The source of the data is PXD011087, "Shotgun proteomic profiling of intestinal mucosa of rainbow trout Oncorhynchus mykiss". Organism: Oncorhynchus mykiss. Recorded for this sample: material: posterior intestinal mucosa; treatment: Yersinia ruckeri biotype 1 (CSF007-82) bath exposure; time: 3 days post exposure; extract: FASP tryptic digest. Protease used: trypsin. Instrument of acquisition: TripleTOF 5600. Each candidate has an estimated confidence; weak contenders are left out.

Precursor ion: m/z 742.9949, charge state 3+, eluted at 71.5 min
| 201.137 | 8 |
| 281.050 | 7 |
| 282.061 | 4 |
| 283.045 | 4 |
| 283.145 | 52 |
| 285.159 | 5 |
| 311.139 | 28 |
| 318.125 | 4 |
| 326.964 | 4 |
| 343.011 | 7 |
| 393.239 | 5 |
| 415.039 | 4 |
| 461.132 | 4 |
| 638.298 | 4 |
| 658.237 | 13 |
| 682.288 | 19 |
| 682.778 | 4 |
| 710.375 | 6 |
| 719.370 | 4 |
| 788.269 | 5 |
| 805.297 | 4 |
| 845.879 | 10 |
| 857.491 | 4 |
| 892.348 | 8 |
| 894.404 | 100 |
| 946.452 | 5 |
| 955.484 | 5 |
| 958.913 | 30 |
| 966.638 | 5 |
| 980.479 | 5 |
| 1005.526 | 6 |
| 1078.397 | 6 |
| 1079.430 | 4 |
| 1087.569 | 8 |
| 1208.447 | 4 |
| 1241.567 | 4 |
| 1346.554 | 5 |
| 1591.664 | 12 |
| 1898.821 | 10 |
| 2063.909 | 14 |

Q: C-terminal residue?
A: R = arginine.

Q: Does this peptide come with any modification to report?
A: Yes; carbamidomethylation on C14 and carbamidomethylation on C15.

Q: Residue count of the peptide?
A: It contains 16 residues.

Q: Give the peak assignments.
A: a2 at 283.145 | b2 at 311.139 | y2-NH3 at 318.125 | y4 at 658.237 | y9^2+ at 682.288 | y5 at 805.297 | y12^2+ at 845.879 | y6 at 892.348 | y13^2+ at 894.404 | y14^2+ at 958.913 | y9-NH3 at 1346.554 | y11 at 1591.664 | y14-H2O at 1898.821 | y15 at 2063.909

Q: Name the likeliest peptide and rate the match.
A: YFEPVLDREWSFYC[Carbamidomethyl]C[Carbamidomethyl]R, high, 99%

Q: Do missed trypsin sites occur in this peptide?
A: The sequence shows 1: after R8.

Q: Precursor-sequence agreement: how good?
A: Expected m/z 742.9960; deviation -1.5 ppm.

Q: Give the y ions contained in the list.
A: y4, y5, y6, y9, y11, y12, y13, y14 and y15.

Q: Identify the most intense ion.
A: At m/z 894.404 the ion is y13^2+, which denotes the last 13 residues (PVLDREWSFYCCR), charge 2+.